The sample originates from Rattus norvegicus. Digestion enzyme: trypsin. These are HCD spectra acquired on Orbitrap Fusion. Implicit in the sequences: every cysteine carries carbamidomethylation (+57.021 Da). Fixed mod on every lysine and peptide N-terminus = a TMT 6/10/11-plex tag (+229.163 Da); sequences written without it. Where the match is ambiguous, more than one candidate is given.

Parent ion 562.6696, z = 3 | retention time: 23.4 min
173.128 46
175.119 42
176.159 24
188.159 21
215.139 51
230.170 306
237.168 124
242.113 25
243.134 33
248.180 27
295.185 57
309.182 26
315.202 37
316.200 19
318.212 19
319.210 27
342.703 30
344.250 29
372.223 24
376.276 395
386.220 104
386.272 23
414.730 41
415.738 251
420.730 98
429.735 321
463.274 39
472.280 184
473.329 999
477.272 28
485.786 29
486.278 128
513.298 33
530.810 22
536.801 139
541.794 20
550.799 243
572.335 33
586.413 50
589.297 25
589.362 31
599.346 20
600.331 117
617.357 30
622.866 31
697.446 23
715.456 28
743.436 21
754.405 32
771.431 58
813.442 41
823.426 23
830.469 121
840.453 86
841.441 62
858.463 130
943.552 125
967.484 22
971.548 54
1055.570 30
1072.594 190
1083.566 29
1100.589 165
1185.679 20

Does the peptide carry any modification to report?
The answer is no.

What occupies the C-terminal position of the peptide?
Lysine, K.

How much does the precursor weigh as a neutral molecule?
1684.987 Da, from (m/z − 1.00728) × 3.

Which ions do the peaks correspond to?
215.139 → internal LE-CO
230.170 → whole tag
237.168 → y(2)^2
242.113 → internal SPG
243.134 → internal LE
309.182 → b(4)^2
376.276 → y(1)
386.220 → b(6)^2
386.272 → b(1)
420.730 → b(7)-H2O^2
429.735 → b(7)^2
473.329 → y(2)
477.272 → b(8)-H2O^2
486.278 → b(8)^2
513.298 → b(3)-NH3
541.794 → b(9)-H2O^2
550.799 → b(9)^2
586.413 → y(3)
589.362 → a(4)
599.346 → b(4)-H2O
600.331 → b(4)-NH3
617.357 → b(4)
697.446 → y(4)-H2O
715.456 → y(4)
743.436 → a(6)
754.405 → b(6)-NH3
771.431 → b(6)
830.469 → a(7)
840.453 → b(7)-H2O
841.441 → b(7)-NH3
858.463 → b(7)
943.552 → a(8)
971.548 → b(8)
1072.594 → a(9)
1083.566 → b(9)-NH3
1100.589 → b(9)

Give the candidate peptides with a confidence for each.
1) RGSSPGSLEIPK (99%)

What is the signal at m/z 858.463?
Peak m/z 858.463 -> b(7): the first 7 residues (RGSSPGS), charge 1+.

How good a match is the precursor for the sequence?
By calculation the m/z is 562.6699, which means an error of -0.5 ppm.

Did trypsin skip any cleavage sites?
1, located after R1.

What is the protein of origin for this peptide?
Ral GTPase-activating protein subunit alpha-1 (Ralgapa1, O55007), residues 857 to 868; it is shared, with other genes numbering 1.